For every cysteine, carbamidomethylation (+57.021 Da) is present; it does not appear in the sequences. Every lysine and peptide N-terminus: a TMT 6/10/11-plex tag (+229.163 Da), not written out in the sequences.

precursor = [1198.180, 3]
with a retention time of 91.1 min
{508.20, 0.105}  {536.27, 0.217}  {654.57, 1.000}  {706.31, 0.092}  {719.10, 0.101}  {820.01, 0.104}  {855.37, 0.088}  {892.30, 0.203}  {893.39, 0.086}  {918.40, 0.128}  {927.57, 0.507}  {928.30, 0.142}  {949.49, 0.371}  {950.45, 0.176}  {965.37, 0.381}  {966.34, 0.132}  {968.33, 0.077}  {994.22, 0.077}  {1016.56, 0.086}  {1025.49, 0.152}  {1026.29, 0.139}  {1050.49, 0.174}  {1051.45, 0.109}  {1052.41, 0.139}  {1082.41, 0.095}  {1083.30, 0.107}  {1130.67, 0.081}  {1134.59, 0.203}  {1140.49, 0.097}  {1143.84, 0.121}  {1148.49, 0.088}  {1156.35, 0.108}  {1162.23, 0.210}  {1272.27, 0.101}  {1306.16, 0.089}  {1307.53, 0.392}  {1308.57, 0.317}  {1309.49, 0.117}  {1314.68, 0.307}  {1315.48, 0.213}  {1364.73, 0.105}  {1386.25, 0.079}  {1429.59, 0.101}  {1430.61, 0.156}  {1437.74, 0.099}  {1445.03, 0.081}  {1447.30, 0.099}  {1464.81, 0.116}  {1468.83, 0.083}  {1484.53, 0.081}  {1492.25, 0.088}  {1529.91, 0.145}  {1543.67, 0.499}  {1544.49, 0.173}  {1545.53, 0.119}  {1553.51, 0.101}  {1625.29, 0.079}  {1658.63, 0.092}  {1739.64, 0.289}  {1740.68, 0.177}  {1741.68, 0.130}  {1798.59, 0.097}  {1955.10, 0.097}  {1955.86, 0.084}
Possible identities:
1. DYPTCVSCGCNPVGSASDEPCTGPCVCK, 99%
PTMs: only the fixed ones
Monoisotopic mass: 3591.5273 Da
Share of listed intensity explained: 60%
Cleavages seen: 14 of 27
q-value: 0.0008
Source protein: Laminin subunit alpha-1 (LAMA1, P25391)
Protein positions: 447-474
Precursor neutral mass: 3591.518 Da
Residues whose order the peaks leave open: D1-Y2, P3-T4, C5-V6, C8-C10, P12-V13, G14-S15, S17-E19, P20-C21, P24-V26, C27-K28
Labelled peaks:
- b2, 508.20
- y2, 536.27
- y9^2, 654.57
- b4, 706.31
- y12^2, 820.01
- y13^2, 855.37
- y5, 892.30
- y5 13C, 893.39
- y15-18^2, 918.40
- y15^2, 927.57
- y6, 949.49
- y6 13C, 950.45
- b6, 965.37
- b6 13C, 966.34
- y17-18^2, 1016.56
- y17^2, 1025.49
- y7, 1050.49
- y7 13C, 1051.45
- b7, 1052.41
- y18^2, 1082.41
- b19-18^2, 1134.59
- b19^2, 1143.84
- b21^2, 1272.27
- y9, 1307.53
- y9 13C, 1308.57
- y22^2, 1314.68
- b10, 1429.59
- b13, 1739.64
- b13 13C, 1740.68

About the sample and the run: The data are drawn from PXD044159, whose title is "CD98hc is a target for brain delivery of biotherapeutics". Source organism: Homo sapiens. Cleaved with trypsin. Run on Orbitrap Fusion, fragmented with CID. Low-resolution MS/MS; allow 0.5 m/z on fragment masses.